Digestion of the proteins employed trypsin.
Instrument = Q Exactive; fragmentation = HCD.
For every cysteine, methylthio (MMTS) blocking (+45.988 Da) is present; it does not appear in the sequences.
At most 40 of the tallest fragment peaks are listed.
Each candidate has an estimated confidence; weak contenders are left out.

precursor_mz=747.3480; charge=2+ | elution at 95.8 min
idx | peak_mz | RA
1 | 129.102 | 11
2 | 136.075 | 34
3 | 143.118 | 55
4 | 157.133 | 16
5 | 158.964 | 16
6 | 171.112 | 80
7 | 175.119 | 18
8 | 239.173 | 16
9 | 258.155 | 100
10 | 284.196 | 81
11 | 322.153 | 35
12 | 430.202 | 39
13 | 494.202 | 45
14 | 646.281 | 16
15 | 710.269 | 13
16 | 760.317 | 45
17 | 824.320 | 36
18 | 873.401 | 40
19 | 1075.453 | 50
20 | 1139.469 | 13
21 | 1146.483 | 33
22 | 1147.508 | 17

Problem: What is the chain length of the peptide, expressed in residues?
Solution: The peptide has 14 residues.

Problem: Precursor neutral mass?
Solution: That works out to 1492.681 Da: (m/z − 1.00728) × 2.

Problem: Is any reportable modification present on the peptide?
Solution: Yes - oxidation on M13.

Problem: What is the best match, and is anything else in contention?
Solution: GLLASDLNTDGDM[Oxidation]R, probability 99%

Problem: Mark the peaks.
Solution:
m/z 143.118: a2
m/z 171.112: b2
m/z 175.119: y1
m/z 258.155: y2-CH4SO
m/z 284.196: b3
m/z 322.153: y2
m/z 430.202: y4-CH4SO
m/z 494.202: y4
m/z 646.281: y6-CH4SO
m/z 710.269: y6
m/z 760.317: y7-CH4SO
m/z 824.320: y7
m/z 873.401: y8-CH4SO
m/z 1139.469: y10